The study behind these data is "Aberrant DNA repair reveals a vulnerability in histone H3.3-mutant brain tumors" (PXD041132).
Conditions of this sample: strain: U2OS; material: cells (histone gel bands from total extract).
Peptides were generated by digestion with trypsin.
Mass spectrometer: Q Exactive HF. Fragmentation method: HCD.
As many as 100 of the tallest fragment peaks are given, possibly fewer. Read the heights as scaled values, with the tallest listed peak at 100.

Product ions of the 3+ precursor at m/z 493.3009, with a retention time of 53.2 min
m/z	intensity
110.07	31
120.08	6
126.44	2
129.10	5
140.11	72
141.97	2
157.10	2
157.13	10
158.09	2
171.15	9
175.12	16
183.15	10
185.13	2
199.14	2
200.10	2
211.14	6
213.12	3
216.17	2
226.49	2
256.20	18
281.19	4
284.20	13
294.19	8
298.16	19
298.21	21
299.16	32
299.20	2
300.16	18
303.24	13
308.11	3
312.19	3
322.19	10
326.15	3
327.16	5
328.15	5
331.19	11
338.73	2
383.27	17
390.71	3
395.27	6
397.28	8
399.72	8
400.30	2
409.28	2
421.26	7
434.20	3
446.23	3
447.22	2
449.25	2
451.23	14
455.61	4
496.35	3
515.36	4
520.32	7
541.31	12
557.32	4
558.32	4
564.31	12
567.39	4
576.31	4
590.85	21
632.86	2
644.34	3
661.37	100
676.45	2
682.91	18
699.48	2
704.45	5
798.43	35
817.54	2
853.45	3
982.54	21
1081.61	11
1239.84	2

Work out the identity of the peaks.
y1 175.12; y3 451.23; y4 564.31; y5 661.37; y5++ 331.19; y6 798.43; y6++ 399.72; y7 982.54; y8 1081.61; y8++ 541.31; y9++ 590.85; y10++ 682.91; y10+++ 455.61; b2 298.21; b3 397.28; b3++ 199.14; b4 496.35; y1-NH3 158.09; y3-NH3 434.20; y5-NH3 644.34; y6-H2O++ 390.71; b2-NH3 281.19; PI-CO internal 183.15; PI internal 211.14; K(prop)V-CO internal 256.20; K(prop)V internal 284.20; K(prop)H-CO internal 294.19; K(prop)H internal 322.19; K(prop)VV internal 383.27; VK(prop)H internal 421.26; VVK(prop)H internal 520.32; K(prop)VVK(prop) internal 567.39; imm H 110.07; imm F 120.08

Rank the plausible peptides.
IK(prop)VVK(prop)HPIFER
Certainty: fairly confident, 90%